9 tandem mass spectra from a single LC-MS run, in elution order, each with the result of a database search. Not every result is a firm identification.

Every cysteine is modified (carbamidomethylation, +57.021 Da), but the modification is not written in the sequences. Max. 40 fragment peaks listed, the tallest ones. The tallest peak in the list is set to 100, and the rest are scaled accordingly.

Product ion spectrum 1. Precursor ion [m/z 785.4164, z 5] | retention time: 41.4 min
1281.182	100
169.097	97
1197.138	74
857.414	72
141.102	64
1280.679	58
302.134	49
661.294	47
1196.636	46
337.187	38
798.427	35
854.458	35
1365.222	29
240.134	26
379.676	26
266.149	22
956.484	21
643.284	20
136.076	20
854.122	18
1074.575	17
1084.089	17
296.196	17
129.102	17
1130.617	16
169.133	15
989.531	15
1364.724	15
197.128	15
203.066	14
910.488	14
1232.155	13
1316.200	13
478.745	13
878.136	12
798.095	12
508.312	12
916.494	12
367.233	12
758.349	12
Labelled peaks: 1196.64 -> y20++ | 798.10 -> y20+++ | 1232.16 -> y21++ | 1280.68 -> y22++ | 854.12 -> y22+++ | 1316.20 -> y23++ | 1364.72 -> y24++ | 661.29 -> b7 | 758.35 -> b8 | 857.41 -> b9 | 956.48 -> b10 | 129.10 -> y1-H2O | 910.49 -> y15-H2O++ | 1074.58 -> y18-H2O++ | 643.28 -> b7-H2O | 240.13 -> int. AAP | 266.15 -> int. PAP | 296.20 -> int. PVV | 302.13 -> int. SDV | 337.19 -> int. APAP | 367.23 -> int. APVV | 854.46 -> y22+++ iso1 | 1197.14 -> y20++ iso1 | 1281.18 -> y22++ iso1 | 1365.22 -> y24++ iso1
Sequences that fit: {"FGQGEAAPVVAPAPAPAPEVQTKHFTLKSDVLFNFNK": "90%"}
Mods: none; Cleavages seen: 9 of 36; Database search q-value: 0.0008

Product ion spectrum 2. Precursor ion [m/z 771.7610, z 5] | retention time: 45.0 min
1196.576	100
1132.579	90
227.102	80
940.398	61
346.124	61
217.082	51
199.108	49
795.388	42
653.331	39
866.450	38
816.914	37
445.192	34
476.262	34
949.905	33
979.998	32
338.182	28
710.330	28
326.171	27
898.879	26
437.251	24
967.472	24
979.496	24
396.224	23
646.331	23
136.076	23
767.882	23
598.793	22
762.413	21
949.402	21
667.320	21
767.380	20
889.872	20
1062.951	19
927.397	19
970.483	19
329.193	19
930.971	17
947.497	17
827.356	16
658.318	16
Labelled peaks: 329.19 -> y3 | 476.26 -> y4 | 710.33 -> y6 | 970.48 -> y8 | 1196.58 -> y10 | 598.79 -> y10++ | 667.32 -> y11++ | 767.38 -> y13++ | 816.91 -> y14++ | 866.45 -> y15++ | 930.97 -> y16++ | 979.50 -> y17++ | 653.33 -> y17+++ | 217.08 -> b2 | 346.12 -> b3 | 445.19 -> b4 | 898.88 -> b15++ | 949.40 -> b16++ | 646.33 -> y6-CH4SO | 1132.58 -> y10-CH4SO | 947.50 -> y17-CH4SO++ | 889.87 -> b15-H2O++ | 940.40 -> b16-H2O++ | 199.11 -> int. TP | 227.10 -> int. PE | 326.17 -> int. PEV | 338.18 -> int. SLH | 437.25 -> int. VSLH | 767.88 -> y13++ iso1 | 949.91 -> b16++ iso1 | 980.00 -> y17++ iso1
Sequences that fit: {"TDEVLCLNHHICCSGTPEVVSLHPEFISM[Oxidation]FGPR": "90%"}
Mods: oxidation on M29; Cleavages seen: 15 of 32; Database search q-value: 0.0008

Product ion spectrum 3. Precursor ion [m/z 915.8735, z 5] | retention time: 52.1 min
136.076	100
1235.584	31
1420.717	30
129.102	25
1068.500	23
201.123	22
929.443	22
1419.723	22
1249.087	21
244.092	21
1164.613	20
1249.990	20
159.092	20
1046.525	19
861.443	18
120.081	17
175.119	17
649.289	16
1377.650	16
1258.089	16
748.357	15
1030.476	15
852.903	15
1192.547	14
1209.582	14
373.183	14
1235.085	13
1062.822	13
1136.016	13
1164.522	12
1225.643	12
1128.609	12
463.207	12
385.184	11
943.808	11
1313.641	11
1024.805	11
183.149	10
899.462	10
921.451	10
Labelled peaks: 175.12 -> y1 | 463.21 -> y3 | 649.29 -> y4 | 748.36 -> y5 | 861.44 -> y6 | 1046.53 -> y8 | 1209.58 -> y9 | 1419.72 -> y11 | 1225.64 -> y31+++ | 1192.55 -> y9-NH3 | 201.12 -> int. IS | 244.09 -> int. DQ | 136.08 -> imm(Y) | 159.09 -> imm(W) | 1420.72 -> y11 iso1
Sequences that fit: {"ADISSDQIAAIGITNQRETTIVWEKETGKPIYNAIVWQCR": "60%"}

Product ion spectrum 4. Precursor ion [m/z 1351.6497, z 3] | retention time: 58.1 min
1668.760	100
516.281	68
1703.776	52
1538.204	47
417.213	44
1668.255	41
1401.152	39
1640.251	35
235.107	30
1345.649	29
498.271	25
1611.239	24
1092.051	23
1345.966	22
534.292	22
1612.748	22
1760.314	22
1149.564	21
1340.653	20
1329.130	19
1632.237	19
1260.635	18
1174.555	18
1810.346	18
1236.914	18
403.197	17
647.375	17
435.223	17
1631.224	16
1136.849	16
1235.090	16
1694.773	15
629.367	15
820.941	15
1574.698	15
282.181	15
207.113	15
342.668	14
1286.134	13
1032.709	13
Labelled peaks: 1235.09 -> y22++ | 1329.13 -> y24++ | 1401.15 -> y26++ | 1611.24 -> y30++ | 1668.26 -> y32++ | 1703.78 -> y33++ | 1760.31 -> y34++ | 235.11 -> b2 | 435.22 -> b4 | 534.29 -> b5 | 647.38 -> b6 | 1631.22 -> y31-NH3++ | 1694.77 -> y33-H2O++ | 417.21 -> b4-H2O | 516.28 -> b5-H2O | 629.37 -> b6-H2O | 207.11 -> a2 | 1345.65 -> precursor-H2O+++ | 1345.97 -> precursor-NH3+++ | 1668.76 -> y32++ iso1
Sequences that fit: {"SFISVIAGGFGTDGSSTGDDQEVGEHREITAEETAELLK": "60%"}

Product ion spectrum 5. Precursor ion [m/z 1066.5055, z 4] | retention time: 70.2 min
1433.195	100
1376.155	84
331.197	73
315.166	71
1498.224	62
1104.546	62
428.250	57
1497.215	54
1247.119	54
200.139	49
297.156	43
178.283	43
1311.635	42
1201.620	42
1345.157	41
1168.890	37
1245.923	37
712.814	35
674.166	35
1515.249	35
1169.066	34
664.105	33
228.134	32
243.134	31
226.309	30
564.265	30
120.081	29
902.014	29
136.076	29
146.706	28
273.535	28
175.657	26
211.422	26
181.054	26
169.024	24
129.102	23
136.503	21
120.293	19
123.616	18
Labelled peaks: 331.20 -> y3 | 1104.55 -> y19++ | 1169.07 -> y20++ | 1247.12 -> y22++ | 1311.64 -> y23++ | 1376.16 -> y24++ | 1497.22 -> y26++ | 315.17 -> b3 | 428.25 -> b4 | 129.10 -> y1-H2O | 297.16 -> b3-H2O | 200.14 -> int. NL-CO | 228.13 -> int. NL | 243.13 -> int. EI | 120.08 -> imm(F) | 136.08 -> imm(Y)
Sequences that fit: {"VTNLTDYGCFVEIEEGVEGLVHVSEM[Oxidation]DWTNKNIHPSK": "90%"}
Mods: oxidation on M26; Cleavages seen: 9 of 36; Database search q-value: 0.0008

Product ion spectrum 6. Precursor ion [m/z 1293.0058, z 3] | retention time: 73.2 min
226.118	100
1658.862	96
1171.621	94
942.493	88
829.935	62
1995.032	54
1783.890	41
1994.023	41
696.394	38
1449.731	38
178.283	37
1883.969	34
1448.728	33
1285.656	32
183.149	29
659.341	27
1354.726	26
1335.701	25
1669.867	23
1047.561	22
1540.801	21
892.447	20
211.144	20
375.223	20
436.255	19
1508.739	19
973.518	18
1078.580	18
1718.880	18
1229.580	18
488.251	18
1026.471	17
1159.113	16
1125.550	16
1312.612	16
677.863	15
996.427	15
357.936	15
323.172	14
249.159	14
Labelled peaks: 375.22 -> y3 | 973.52 -> y8 | 1171.62 -> y10 | 1285.66 -> y11 | 1448.73 -> y12 | 1658.86 -> y14 | 829.94 -> y14++ | 1883.97 -> y16 | 942.49 -> y16++ | 1047.56 -> y18++ | 659.34 -> b6 | 1354.73 -> b12 | 677.86 -> b12++ | 1540.80 -> b13 | 1783.89 -> b15 | 892.45 -> b15++ | 1994.02 -> b17 | 1508.74 -> b26-NH3++ | 249.16 -> a2 | 183.15 -> int. PL-CO | 211.14 -> int. PL | 226.12 -> int. PQ | 323.17 -> int. PQP | 436.26 -> int. PLPQ | 488.25 -> int. PIYN | 696.39 -> int. PKEDLI | 1449.73 -> y12 iso1 | 1995.03 -> b17 iso1
Sequences that fit: {"YIGPEVPKEDLIWQDPLPQPIYNPTEQDIIDLK": "90%"}
Mods: none; Cleavages seen: 11 of 32; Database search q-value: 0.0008

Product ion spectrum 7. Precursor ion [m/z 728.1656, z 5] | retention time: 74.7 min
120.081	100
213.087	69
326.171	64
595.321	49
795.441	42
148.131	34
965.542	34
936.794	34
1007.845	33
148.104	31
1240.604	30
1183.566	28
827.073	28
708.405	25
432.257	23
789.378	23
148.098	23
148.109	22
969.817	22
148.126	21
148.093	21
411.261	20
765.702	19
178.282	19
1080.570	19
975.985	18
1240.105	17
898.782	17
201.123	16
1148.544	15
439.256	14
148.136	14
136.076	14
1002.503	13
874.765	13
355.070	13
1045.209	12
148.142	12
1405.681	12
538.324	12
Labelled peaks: 432.26 -> y4 | 595.32 -> y5 | 708.41 -> y6 | 795.44 -> y7 | 965.54 -> y9 | 1080.57 -> y10 | 765.70 -> y19+++ | 1183.57 -> y20++ | 789.38 -> y20+++ | 1240.11 -> y21++ | 827.07 -> y21+++ | 936.79 -> y24+++ | 969.82 -> y25+++ | 1045.21 -> y27+++ | 201.12 -> int. IS | 213.09 -> int. PD | 326.17 -> int. PDL | 439.26 -> int. PDLL | 538.32 -> int. PDLLV | 120.08 -> imm(F) | 136.08 -> imm(Y) | 1240.60 -> y21++ iso1
Sequences that fit: {"SGFPDLLVDTLLATEDRHFYEHDGISLYSIGR": "90%"}
Mods: none; Cleavages seen: 12 of 31; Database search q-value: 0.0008

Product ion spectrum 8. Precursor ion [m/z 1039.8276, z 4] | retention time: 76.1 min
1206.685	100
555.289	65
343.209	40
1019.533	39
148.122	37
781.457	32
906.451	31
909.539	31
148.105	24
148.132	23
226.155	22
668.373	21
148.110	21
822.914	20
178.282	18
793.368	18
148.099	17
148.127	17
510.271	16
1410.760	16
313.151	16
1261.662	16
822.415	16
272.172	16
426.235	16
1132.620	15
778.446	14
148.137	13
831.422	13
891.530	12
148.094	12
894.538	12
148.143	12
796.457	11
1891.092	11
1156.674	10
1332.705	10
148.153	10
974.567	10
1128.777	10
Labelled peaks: 272.17 -> y2 | 343.21 -> y3 | 555.29 -> y5 | 668.37 -> y6 | 781.46 -> y7 | 894.54 -> y8 | 1206.69 -> y11 | 793.37 -> b7 | 906.45 -> b8 | 1019.53 -> b9 | 510.27 -> b9++ | 1132.62 -> b10 | 1261.66 -> b11 | 1332.71 -> b12 | 831.42 -> b15++ | 822.42 -> b15-H2O++ | 822.91 -> b15-NH3++ | 1410.76 -> b27-NH3++ | 226.16 -> int. PK | 313.15 -> int. PSQ | 426.24 -> int. IPSQ
Sequences that fit: {"RFDTAAMLILEANNTIAPVPKPGTTITIPSQLLLPDAPR": "90%"}
Mods: none; Cleavages seen: 14 of 38; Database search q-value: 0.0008

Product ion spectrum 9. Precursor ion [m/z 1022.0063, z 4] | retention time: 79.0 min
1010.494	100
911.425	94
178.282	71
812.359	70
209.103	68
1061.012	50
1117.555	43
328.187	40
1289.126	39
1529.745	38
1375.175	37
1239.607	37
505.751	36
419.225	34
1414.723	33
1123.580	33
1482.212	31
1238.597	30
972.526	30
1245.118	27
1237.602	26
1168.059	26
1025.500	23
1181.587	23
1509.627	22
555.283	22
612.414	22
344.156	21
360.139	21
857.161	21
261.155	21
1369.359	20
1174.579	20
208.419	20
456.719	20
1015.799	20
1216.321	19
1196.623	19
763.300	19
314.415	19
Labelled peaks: 261.16 -> y2 | 419.23 -> y4 | 972.53 -> y9 | 1196.62 -> y11 | 1414.72 -> y13 | 1529.75 -> y14 | 1245.12 -> y22++ | 209.10 -> b2 | 812.36 -> b7 | 911.43 -> b8 | 1010.49 -> b9 | 505.75 -> b9++ | 1123.58 -> b10 | 1238.60 -> b11 | 328.19 -> int. DLV | 344.16 -> int. SQQ | 1239.61 -> b11 iso1
Sequences that fit: {"AHPYDDLVVLDVTASQQLADQYLDFASHGFHVISANK": "90%"}
Mods: none; Cleavages seen: 13 of 36; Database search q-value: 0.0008

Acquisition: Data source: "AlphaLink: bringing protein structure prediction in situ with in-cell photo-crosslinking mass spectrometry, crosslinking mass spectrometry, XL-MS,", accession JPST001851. This one is from Escherichia coli. Escherichia coli K12 cells were grown with the photo-reactive amino acid photo-leucine and UV crosslinked in vivo; the membrane fraction was digested and crosslinked peptides enriched by strong cation exchange and size-exclusion chromatography. The crosslinks serve as distance restraints for AlphaLink, a modified AlphaFold2 that integrates experimental contacts into structure prediction. The sample: run type: fraction series; strain: K12; material: cells; treatment: photo-leucine labelling and in-cell UV crosslinking; dose: 0.75 mM photo-leucine; time: 22 h growth; medium: M9 minimal medium with 0.2% glucose; extract: membrane fraction, crosslinked peptides enriched by SCX and SEC; fraction: SCX20_SEC6. Peptides were produced with trypsin as the protease. The spectra were recorded on Orbitrap Fusion Lumos.